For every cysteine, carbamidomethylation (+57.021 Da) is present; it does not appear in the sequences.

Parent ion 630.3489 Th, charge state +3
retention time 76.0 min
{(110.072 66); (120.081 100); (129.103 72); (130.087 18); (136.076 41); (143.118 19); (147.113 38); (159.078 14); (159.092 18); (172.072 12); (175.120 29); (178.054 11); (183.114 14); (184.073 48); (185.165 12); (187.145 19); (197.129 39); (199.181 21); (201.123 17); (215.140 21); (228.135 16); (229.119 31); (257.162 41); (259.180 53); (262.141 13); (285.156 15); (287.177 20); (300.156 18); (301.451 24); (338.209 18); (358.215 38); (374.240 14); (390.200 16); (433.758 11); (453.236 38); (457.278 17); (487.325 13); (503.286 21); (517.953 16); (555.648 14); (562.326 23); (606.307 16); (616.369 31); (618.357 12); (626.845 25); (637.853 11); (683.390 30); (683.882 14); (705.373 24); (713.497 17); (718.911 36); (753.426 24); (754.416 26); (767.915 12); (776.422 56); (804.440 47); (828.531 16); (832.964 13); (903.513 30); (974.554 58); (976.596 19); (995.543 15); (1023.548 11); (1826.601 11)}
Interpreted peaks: {"y1 +K": 147.113, "y2 +D": 262.141, "y3 +Q": 390.200, "y4 +I": 503.286, "y5 +L": 616.369, "y6 +H": 753.426, "y7++ +L": 433.758, "y8 +E": 995.543, "y9++ +K": 562.326, "y10++ +E": 626.845, "y11++ +L": 683.390, "y12++ +A": 718.911, "y13++ +D": 776.422, "y13+++": 517.953, "y14++ +L": 832.964, "y14+++": 555.648, "b3 +(-17.03)-QIL": 338.209, "b4 +D": 453.236, "b9": 1023.548, "y1-H2O": 129.103, "y1-NH3": 130.087, "y13-NH3++": 767.915, "a2": 197.129, "internal LDA": 300.156, "imm(H)": 110.072}
Candidates:
1. (-17.03)-QILDALEKELHLIQDK (firm, 99%)
PTMs: cyclisation to pyroglutamate on the N-terminus
Calculated mass: 1888.0306 Da
Intensity explained: 41%
Bonds covered: 14 of 15
Source protein: Fibronectin type-III domain-containing protein (LOC110437898, A0AB32TFN5)
Position in protein: 1159-1174
Observed mass: 1888.025 Da
Order taken from the database: Q1-I2

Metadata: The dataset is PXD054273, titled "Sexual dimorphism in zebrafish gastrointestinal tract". Organism: Danio rerio. Sample details: material: gastrointestinal tract. Digest: trypsin. Tandem mass spectra were obtained on Q Exactive HF by means of HCD fragmentation.